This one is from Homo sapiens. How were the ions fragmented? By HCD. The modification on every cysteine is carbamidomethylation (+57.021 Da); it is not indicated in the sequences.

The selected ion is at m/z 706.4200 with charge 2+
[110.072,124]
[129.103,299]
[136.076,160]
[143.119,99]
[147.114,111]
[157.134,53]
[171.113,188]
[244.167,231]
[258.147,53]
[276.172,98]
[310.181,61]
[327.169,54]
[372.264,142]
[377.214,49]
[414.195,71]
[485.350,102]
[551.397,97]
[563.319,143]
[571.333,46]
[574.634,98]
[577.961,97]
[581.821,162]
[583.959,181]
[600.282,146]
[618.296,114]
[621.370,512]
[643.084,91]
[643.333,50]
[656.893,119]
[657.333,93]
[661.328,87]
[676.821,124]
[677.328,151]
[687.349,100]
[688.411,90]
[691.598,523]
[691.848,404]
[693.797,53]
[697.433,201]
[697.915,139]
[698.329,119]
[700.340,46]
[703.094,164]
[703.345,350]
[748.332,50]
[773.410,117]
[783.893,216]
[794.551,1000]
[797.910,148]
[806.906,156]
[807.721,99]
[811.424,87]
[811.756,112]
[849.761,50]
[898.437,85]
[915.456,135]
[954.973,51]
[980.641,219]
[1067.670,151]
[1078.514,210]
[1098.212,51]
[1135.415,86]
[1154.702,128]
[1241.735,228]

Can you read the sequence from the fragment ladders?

Neutral precursor mass: 1410.825 Da, from m/z 706.4200 at charge 2+.

y ions in order from the C-terminus, measured from water plus a proton (19.018):
y1 147.114: +128.096 = K
y2 244.167: +97.053 = P
y3 372.264: +128.097 = K
y4 485.350: +113.086 = L/I
y 794.551: +309.201 = residues left unassigned
y 980.641: +186.090 = W
y 1067.670: +87.029 = S
y 1154.702: +87.032 = S
y 1241.735: +87.033 = S
Taking the last y ion from MH+ leaves 170.10 = a gap (could be A + V, or G + L/I, in either order)

With a proton (1.007) as the starting point, the b ladder from the N-terminus reads:
b2 171.113: +170.106 = a gap (could be A + V, or G + L/I, in either order)
b3 258.147: +87.034 = S
b 618.296: +360.149 = residues left unassigned

These steps get as far as [170.106 Da]SSSW[309.201 Da]LKPK, leaving the gaps open. Leu and Ile weigh the same, so both are written L.

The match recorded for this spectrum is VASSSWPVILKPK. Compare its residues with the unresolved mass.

- VA: calculated 170.106, observed 170.106
- PVI: calculated 309.205, observed 309.201
Whole peptide: calculated 1410.823 Da, measured 1410.825.

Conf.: 0.99
Marked peaks: 129.103 (y1-H2O), 143.119 (a2), 147.114 (y1), 171.113 (b2), 244.167 (y2), 258.147 (b3), 327.169 (b4-H2O), 372.264 (y3), 414.195 (b5-H2O), 485.350 (y4), 551.397 (int PVILK), 600.282 (b6-H2O), 618.296 (b6), 621.370 (y11++), 656.893 (y12++), 697.915 (precursor-NH3++), 794.551 (y7), 980.641 (y8), 1067.670 (y9), 1154.702 (y10), 1241.735 (y11)